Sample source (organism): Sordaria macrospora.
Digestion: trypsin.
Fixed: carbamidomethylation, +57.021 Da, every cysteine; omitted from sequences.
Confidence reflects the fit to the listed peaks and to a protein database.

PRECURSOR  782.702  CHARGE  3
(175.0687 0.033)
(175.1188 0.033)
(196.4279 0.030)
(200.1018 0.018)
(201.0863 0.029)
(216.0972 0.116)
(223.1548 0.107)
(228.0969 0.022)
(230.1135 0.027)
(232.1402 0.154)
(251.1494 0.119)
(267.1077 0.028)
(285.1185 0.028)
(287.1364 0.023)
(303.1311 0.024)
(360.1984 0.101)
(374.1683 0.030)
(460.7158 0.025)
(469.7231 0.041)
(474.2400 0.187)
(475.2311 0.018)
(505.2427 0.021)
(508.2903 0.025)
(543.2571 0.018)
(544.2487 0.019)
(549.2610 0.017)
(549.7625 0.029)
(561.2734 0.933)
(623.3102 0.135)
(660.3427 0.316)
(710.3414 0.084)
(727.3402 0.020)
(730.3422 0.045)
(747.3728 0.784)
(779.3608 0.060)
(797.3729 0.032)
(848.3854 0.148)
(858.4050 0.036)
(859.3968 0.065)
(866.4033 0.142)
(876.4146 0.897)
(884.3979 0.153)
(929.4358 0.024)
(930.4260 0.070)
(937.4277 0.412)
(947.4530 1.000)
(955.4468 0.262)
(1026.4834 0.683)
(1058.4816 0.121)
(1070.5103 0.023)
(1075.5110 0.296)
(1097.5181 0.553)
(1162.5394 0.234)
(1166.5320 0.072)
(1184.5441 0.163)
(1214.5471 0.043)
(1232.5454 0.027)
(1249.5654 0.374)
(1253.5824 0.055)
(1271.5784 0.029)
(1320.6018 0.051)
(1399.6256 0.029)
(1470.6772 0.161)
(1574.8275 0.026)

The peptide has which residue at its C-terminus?
Arginine, written R.

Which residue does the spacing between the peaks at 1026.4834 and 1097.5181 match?
Here the gap is 71.0347, a match for alanine (A) with its residue mass of 71.0371.

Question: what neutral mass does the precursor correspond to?
2345.084 Da = 3 × (m/z − 1.00728).

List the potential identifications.
HIGTVDSSSAAASSQAESVSNQGR 99%

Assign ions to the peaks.
* 175.12 = y1+
* 200.10 = int. QA
* 201.09 = int. AE
* 216.10 = int. SQ
* 223.15 = a2+
* 230.11 = int. SAA
* 232.14 = y2+
* 251.15 = b2+
* 285.12 = int. SSQ-H2O
* 287.14 = int. SQA
* 303.13 = int. SSQ
* 360.20 = y3+
* 374.17 = int. ASSQ
* 474.24 = y4+
* 508.29 = b5+
* 543.26 = y5-H2O+
* 544.25 = y5-NH3+
* 549.26 = b12++
* 561.27 = y5+
* 623.31 = b6+
* 660.34 = y6+
* 710.34 = b7+
* 727.34 = b16-NH3++
* 730.34 = y7-NH3+
* 747.37 = y7+
* 779.36 = b8-H2O+
* 797.37 = b8+
* 858.41 = y8-H2O+
* 859.40 = y8-NH3+
* 866.40 = b9-H2O+
* 876.41 = y8+
* 884.40 = b9+
* 929.44 = y9-H2O+
* 930.43 = y9-NH3+
* 937.43 = b10-H2O+
* 947.45 = y9+
* 955.45 = b10+
* 1026.48 = b11+
* 1058.48 = y10-NH3+
* 1075.51 = y10+
* 1097.52 = b12+
* 1162.54 = y11+
* 1166.53 = b13-H2O+
* 1184.54 = b13+
* 1232.55 = y12-NH3+
* 1249.57 = y12+
* 1253.58 = b14-H2O+
* 1271.58 = b14+
* 1320.60 = y13+
* 1399.63 = b15+
* 1470.68 = b16+